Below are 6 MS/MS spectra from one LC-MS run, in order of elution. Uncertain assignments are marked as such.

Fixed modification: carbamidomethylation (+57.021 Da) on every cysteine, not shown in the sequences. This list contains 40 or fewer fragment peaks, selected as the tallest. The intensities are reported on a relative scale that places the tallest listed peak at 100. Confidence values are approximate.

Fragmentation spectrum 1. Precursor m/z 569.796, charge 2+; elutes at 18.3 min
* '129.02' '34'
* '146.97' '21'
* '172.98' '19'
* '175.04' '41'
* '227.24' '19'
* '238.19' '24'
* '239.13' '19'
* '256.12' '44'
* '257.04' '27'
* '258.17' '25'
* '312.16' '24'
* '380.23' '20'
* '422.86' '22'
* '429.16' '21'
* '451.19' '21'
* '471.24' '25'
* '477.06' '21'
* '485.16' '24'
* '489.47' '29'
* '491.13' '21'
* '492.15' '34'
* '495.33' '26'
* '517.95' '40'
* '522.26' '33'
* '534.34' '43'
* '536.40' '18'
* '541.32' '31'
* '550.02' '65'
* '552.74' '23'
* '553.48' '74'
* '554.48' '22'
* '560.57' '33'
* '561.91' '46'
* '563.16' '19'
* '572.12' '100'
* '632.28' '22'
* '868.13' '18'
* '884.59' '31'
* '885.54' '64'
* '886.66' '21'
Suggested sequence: no reliable match
Precursor neutral mass: 1137.577 Da

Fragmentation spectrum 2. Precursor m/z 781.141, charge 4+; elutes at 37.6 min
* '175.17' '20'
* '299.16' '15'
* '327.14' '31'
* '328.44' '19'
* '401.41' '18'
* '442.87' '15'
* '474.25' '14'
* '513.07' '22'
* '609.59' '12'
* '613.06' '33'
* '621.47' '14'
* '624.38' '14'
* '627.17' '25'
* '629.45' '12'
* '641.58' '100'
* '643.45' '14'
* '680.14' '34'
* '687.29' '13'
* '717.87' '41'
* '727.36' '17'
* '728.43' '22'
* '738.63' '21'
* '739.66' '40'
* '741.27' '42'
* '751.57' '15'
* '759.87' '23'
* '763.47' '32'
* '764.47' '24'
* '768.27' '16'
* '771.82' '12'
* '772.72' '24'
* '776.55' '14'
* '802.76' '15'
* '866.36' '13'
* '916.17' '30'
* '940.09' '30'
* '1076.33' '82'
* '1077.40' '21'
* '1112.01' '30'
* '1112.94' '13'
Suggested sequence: APHAPAQQVAPEASEQDHRDAEKAIEAVR [moderate]
Precursor neutral mass: 3120.535 Da
Labelled peaks: 175.17 = y1 | 327.14 = y3-H2O | 401.41 = b8^2+ | 474.25 = y4 or b5 | 629.45 = y11^2+ | 717.87 = y19^3+ | 741.27 = y20^3+ | 916.17 = y25^3+ | 1076.33 = y19^2+ | 1112.01 = y20^2+

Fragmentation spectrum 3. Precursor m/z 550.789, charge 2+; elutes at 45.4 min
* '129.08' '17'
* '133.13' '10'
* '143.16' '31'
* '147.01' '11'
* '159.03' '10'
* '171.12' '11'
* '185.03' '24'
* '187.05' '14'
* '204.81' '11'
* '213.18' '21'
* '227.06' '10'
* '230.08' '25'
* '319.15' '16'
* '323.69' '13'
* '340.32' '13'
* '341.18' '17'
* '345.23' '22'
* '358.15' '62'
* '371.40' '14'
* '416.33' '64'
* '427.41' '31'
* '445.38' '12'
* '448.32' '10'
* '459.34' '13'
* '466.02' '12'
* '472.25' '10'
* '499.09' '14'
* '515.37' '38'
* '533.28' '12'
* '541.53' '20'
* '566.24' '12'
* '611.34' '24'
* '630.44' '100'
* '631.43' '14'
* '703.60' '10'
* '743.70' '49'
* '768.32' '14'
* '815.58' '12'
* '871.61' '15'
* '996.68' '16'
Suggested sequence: NDQIDVAGIR [very strong]
Elemental formula: C45H77N15O17 | Calculated mass: 1099.5622 Da | Bond coverage: 6 of 9 | Precursor neutral mass: 1099.563 Da
Labelled peaks: 213.18 = b2-NH3 | 230.08 = b2 | 340.32 = b3-H2O | 341.18 = b3-NH3 | 345.23 = y3 | 358.15 = b3 | 416.33 = y4 | 427.41 = y8-H2O^2+ | 515.37 = y5 | 630.44 = y6 | 631.43 = y6 iso1 | 743.70 = y7 | 871.61 = y8

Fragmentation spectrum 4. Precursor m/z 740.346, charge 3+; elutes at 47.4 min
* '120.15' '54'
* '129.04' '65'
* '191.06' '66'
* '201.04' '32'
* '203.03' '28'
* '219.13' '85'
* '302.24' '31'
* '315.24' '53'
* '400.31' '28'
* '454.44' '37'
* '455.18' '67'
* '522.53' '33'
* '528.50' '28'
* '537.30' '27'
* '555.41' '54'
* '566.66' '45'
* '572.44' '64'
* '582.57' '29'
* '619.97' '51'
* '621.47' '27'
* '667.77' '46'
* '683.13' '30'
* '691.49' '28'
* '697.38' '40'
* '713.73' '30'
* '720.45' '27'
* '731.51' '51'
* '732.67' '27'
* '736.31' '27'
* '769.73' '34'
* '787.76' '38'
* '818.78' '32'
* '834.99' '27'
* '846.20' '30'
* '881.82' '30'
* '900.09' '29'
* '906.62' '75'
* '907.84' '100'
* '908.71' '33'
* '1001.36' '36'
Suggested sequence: no confident match
Precursor neutral mass: 2218.016 Da

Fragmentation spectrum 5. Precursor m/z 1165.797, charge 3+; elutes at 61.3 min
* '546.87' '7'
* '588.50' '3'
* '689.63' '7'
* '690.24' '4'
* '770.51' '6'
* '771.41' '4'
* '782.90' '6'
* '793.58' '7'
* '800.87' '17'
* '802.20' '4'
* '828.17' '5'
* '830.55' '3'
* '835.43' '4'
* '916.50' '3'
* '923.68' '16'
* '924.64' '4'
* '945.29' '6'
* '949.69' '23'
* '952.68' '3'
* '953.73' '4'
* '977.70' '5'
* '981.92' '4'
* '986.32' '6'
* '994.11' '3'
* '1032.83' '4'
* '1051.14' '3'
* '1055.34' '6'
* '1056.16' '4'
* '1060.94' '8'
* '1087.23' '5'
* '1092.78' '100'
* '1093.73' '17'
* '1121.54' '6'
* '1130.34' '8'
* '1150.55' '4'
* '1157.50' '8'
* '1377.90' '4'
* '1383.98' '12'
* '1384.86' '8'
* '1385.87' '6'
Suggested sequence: unassigned
Precursor neutral mass: 3494.369 Da

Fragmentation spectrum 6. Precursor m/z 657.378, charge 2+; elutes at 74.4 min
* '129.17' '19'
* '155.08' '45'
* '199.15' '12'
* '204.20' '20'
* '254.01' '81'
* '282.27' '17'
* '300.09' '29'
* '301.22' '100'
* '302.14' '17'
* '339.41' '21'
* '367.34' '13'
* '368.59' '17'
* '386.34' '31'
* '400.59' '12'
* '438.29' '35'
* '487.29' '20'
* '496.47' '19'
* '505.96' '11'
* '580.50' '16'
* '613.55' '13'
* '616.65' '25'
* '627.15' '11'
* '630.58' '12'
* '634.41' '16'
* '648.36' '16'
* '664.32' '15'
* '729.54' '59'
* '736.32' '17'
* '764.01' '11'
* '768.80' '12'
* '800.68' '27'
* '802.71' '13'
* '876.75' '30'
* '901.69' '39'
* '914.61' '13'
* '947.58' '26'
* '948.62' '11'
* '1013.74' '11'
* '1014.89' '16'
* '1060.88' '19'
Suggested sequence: VSLLTALETPGGR [strong]
Elemental formula: C57H100N16O19 | Calculated mass: 1312.7351 Da | Bond coverage: 7 of 12 | Precursor neutral mass: 1312.741 Da
Labelled peaks: 282.27 = b3-H2O | 386.34 = y4 | 487.29 = y5 | 496.47 = b5-H2O | 616.65 = y6 | 648.36 = prec-H2O^2+ | 729.54 = y7 | 800.68 = y8 | 901.69 = y9 | 1014.89 = y10

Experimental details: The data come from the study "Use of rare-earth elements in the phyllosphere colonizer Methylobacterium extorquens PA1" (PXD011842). The sample originates from Methylorubrum extorquens PA1. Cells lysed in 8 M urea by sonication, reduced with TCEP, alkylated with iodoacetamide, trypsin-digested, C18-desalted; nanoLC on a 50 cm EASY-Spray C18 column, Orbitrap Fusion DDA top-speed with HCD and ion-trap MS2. Digestion: trypsin. Instrument: Orbitrap Fusion (fragmentation by HCD). Fragment m/z values are accurate only to about 0.5.